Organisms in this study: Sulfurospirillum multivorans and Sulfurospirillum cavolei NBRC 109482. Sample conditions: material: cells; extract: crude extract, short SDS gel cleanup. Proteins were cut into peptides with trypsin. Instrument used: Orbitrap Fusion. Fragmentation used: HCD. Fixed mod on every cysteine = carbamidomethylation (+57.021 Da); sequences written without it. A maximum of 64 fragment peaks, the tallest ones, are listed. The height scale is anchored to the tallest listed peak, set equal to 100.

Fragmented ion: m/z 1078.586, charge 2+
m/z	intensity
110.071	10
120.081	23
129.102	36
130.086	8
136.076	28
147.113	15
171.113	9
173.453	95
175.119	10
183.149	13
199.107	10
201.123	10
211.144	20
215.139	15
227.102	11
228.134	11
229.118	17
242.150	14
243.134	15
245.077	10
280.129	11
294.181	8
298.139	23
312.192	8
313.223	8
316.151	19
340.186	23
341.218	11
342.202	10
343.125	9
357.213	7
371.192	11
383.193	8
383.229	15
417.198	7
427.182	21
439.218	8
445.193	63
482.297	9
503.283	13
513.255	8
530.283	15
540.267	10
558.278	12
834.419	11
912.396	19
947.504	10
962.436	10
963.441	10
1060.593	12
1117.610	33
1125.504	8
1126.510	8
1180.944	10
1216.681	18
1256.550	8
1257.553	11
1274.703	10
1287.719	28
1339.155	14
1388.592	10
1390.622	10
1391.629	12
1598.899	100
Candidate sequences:
  ESVEIPTIAVGLITTAVEGEK | 99%
PTMs: none
Monoisotopic mass: 2155.1624 Da
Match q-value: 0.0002
Protein's organism: Sulfurospirillum multivorans
Measured neutral mass: 2155.157 Da
Labelled peaks: 129.102 is y1-H2O, 130.086 is y1-NH3, 147.113 is y1, 228.134 is internal AVG, 294.181 is internal IPT-H2O, 298.139 is b3-H2O, 312.192 is internal IPT, 316.151 is b3, 340.186 is internal EIP, 341.218 is internal IAVG, 342.202 is internal VEI, 383.229 is internal PTIA, 417.198 is a4, 427.182 is b4-H2O, 445.193 is b4, 482.297 is internal PTIAV, 530.283 is a5, 540.267 is b5-H2O, 558.278 is b5, 834.419 is y8, 947.504 is y9, 1060.593 is y10, 1117.610 is y11, 1216.681 is y12, 1287.719 is y13, 1598.899 is y16